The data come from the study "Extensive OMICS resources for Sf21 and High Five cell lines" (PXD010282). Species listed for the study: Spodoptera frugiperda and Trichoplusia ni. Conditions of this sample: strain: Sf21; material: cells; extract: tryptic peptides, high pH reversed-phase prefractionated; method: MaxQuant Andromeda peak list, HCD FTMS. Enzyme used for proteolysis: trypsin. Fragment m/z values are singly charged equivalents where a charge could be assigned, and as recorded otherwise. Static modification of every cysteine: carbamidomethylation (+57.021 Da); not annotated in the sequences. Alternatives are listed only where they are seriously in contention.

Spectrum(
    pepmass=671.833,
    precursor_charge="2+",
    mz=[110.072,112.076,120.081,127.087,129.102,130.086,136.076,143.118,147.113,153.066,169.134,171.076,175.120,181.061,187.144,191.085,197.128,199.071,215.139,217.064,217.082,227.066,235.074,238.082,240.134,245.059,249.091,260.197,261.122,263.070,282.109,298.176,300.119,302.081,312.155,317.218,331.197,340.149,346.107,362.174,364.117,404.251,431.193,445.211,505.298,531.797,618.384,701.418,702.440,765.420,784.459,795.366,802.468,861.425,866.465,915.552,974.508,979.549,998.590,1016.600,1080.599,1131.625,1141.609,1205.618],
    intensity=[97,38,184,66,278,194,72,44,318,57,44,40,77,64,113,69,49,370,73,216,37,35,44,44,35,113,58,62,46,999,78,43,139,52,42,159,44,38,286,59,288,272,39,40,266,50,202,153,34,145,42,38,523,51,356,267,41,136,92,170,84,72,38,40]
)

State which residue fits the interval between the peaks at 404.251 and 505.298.
Gap: 101.047 | Match: threonine (T) | Residue mass: 101.048

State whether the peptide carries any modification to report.
Yes, list oxidation on M1 and oxidation on M6.

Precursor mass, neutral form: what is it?
The m/z less the proton mass (1.00728), all multiplied by 2, is 1341.651 Da.

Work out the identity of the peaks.
y1+ +K: 147.11
y2+ +I: 260.20
y3+ +G: 317.22
y4+ +S: 404.25
y5+ +T: 505.30
y6+ +L: 618.38
y7+ +M(+15.99): 765.42
y8+ +T: 866.47
y9+ +L: 979.55
y10+ +T: 1080.60
b2+ +M(+15.99)D: 263.07
b3+ +T: 364.12
y1-H2O+: 129.10
y1-NH3+: 130.09
y7-CH4SO+: 701.42
y8-CH4SO+: 802.47
y9-CH4SO+: 915.55
y10-CH4SO+: 1016.60
y10-H2O++: 531.80
y11-CH4SO+: 1131.63
b2-CH4SO+: 199.07
b2-H2O+: 245.06
b3-CH4SO+: 300.12
b3-H2O+: 346.11
a2+: 235.07
TL-CO internal: 187.14
TL-H2O internal: 197.13
TL internal: 215.14
DT internal: 217.08
TM(+15.99) internal: 249.09
LTM(+15.99) internal: 362.17

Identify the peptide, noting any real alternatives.
1. M(+15.99)DTLTM(+15.99)LTSGIK	0.99